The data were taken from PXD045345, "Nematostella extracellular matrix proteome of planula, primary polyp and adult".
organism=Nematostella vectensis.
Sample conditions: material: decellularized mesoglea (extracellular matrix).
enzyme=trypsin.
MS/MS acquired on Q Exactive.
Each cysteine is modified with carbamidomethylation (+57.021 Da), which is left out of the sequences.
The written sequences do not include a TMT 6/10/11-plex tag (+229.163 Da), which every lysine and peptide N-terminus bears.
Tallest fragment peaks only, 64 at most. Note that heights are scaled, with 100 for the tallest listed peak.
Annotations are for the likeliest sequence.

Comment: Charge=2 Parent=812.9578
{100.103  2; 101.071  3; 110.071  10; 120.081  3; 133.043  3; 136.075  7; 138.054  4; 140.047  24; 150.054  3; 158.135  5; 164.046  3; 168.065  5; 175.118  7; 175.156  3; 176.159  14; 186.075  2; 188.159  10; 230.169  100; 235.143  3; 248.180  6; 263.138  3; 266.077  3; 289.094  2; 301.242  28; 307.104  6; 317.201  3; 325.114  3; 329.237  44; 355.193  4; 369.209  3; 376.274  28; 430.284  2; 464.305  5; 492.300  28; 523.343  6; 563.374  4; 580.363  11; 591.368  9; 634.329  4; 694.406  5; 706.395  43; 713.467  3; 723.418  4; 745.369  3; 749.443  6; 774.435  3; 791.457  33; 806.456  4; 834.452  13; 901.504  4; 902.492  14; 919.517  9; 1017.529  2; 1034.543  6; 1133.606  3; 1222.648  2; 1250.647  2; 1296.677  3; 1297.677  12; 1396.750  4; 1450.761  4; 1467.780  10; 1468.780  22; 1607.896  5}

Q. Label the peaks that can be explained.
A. 376.274 is y1; 523.343 is y2; 580.363 is y3; 694.406 is y4; 791.457 is y5; 919.517 is y6; 1034.543 is y7; 1133.606 is y8; 1296.677 is y9; 329.237 is b1; 492.300 is b2; 591.368 is b3; 706.395 is b4; 834.452 is b5; 774.435 is y5-NH3; 902.492 is y6-NH3; 301.242 is a1; 464.305 is a2; 563.374 is a3; 806.456 is a5; 235.143 is internal-YV-CO; 263.138 is internal-YV; 101.071 is imm. Q; 120.081 is imm. F; 136.075 is imm. Y; 230.169 is intact tag

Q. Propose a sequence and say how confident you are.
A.
#1 VYVDQPNGFK [0.99]

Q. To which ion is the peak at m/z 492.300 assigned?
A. m/z 492.300 represents b2, namely the first 2 residues (VY), charge 1+.

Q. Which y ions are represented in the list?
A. y1, y2, y3, y4, y5, y6, y7, y8 and y9.

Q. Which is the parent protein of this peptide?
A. MARVEL domain-containing protein (NEMVEDRAFT_v1g182641, A7RW51), residues 73 to 82.

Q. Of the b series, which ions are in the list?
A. b1, b2, b3, b4 and b5.